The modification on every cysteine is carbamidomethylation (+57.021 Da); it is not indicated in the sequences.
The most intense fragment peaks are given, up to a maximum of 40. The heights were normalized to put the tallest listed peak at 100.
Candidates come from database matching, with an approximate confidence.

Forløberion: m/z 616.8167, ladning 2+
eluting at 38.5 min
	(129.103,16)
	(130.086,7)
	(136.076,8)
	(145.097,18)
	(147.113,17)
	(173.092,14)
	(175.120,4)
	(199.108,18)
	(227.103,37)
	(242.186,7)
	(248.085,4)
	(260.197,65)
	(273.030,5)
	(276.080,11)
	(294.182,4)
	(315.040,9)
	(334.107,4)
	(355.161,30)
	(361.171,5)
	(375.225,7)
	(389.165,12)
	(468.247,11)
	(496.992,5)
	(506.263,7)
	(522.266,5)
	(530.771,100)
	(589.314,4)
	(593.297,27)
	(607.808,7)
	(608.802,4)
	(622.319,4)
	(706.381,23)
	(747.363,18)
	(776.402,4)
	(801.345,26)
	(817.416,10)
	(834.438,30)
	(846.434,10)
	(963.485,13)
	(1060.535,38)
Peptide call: ATPEQISMDLK
Est. probability: 99%
Formula: C52H89N13O19S | Calculated monoisotopic mass: 1231.6118 Da | Intensity explained: 79% | Backbone bonds with an ion: 9 of 10 | Taxon: Homo sapiens | Precursor neutral mass: 1231.619 Da
Identified fragments: [(530.771, "y_9++"), (260.197, "y_2"), (1060.535, "y_9"), (227.103, "int PE"), (355.161, "int PEQ"), (834.438, "y_7"), (593.297, "y_5"), (706.381, "y_6"), (145.097, "a_2"), (199.108, "int TP"), (147.113, "y_1"), (129.103, "y_1-H2O"), (173.092, "b_2"), (963.485, "y_8"), (468.247, "int PEQI"), (817.416, "y_7-NH3"), (130.086, "y_1-NH3"), (375.225, "y_3"), (242.186, "y_2-H2O"), (607.808, "precursor-H2O++"), (506.263, "y_4"), (622.319, "b_6-H2O"), (334.107, "int SMD")]

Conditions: The sample was obtained from Homo sapiens. Acquired with HCD fragmentation.